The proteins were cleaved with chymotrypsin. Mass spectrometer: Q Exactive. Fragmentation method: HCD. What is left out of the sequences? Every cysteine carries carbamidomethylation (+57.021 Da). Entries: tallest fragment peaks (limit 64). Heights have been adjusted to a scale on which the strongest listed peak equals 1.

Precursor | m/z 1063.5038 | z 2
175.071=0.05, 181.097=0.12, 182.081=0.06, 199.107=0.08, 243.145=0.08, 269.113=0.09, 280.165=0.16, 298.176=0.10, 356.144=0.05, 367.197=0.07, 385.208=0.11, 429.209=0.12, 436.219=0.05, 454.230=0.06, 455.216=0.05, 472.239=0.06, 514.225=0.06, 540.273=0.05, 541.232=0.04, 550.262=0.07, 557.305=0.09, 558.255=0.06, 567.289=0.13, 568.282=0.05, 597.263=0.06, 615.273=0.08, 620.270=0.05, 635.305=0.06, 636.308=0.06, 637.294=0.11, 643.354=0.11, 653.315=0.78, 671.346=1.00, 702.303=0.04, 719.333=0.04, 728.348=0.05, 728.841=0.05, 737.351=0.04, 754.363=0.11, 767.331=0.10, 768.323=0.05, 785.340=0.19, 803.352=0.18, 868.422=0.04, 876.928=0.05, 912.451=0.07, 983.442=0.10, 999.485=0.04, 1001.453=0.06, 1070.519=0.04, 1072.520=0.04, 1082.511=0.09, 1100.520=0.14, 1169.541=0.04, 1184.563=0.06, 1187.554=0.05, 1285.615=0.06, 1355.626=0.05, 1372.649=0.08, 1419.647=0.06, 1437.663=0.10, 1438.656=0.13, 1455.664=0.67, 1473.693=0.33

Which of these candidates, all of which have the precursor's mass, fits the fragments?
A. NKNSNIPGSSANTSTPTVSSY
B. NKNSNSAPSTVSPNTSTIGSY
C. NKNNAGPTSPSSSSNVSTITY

Answer: A

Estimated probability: 0.99
Ions assigned: 182.08 [y_1], 269.11 [y_2], 356.14 [y_3], 455.22 [y_4], 653.32 [y_6], 754.36 [y_7], 1455.66 [y_15], 243.15 [b_2], 671.35 [b_6], 912.45 [b_9], 999.49 [b_10], 1070.52 [b_11], 1184.56 [b_12], 1285.62 [b_13], 1372.65 [b_14], 1473.69 [b_15], 737.35 [b_15(2+)], 635.31 [y_6-H2O], 1437.66 [y_15-H2O], 541.23 [b_5-NH3], 1355.63 [b_14-NH3], 728.35 [b_15-H2O(2+)], 728.84 [b_15-NH3(2+)], 876.93 [b_18-H2O(2+)], 643.35 [a_6], 175.07 [internal SS], 181.10 [internal TP-H2O], 199.11 [internal TP], 280.17 [internal PTV-H2O], 298.18 [internal PTV], 385.21 [internal PTVS], 429.21 [internal NSNI], 472.24 [internal PTVSS], 514.23 [internal PGSSAN], 1438.66 [y_15-H2O iso1]